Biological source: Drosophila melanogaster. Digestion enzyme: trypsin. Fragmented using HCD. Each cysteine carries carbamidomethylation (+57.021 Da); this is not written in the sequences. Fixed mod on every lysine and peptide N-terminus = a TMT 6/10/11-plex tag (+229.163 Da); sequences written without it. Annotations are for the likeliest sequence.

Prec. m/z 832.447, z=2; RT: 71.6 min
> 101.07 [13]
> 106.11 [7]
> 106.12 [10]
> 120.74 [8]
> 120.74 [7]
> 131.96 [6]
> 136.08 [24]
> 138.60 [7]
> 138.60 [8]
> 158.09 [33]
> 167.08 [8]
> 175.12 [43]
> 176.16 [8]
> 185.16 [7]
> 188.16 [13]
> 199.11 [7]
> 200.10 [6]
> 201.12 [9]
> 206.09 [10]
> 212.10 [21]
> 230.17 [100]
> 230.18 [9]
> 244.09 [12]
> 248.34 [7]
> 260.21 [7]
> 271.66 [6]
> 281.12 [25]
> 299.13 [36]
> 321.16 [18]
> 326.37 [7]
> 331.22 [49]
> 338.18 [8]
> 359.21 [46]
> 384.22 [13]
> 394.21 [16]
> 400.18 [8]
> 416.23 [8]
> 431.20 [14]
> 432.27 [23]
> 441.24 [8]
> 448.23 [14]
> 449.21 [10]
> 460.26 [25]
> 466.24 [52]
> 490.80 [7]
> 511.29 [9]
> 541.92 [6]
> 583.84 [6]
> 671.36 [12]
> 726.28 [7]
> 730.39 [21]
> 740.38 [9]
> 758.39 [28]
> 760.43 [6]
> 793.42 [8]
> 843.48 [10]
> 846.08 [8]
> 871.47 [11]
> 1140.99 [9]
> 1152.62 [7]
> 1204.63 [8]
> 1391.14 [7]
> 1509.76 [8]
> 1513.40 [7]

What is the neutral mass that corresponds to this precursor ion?
1662.879 Da, from (m/z − 1.00728) × 2.

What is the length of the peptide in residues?
Residue count: 12.

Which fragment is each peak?
immonium Q = 101.07 | immonium Y = 136.08 | y1-NH3 = 158.09 | y1 = 175.12 | int. TP = 199.11 | int. SI = 201.12 | int. PN = 212.10 | tag ion = 230.17 | int. DQ = 244.09 | int. PNS-H2O = 281.12 | int. PNS = 299.13 | y2-NH3 = 321.16 | a1 = 331.22 | y2 = 338.18 | b1 = 359.21 | int. TPNS = 400.18 | a2 = 432.27 | y3-H2O = 448.23 | y3-NH3 = 449.21 | b2 = 460.26 | y3 = 466.24 | int. PNSIV = 511.29 | b4 = 671.36 | a5 = 730.39 | b5-H2O = 740.38 | b5 = 758.39 | y6 = 793.42 | a6 = 843.48 | b6 = 871.47 | y10 = 1204.63

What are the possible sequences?
ETPNSIVLDQYR
Est. probability: 99%

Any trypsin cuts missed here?
No site was missed.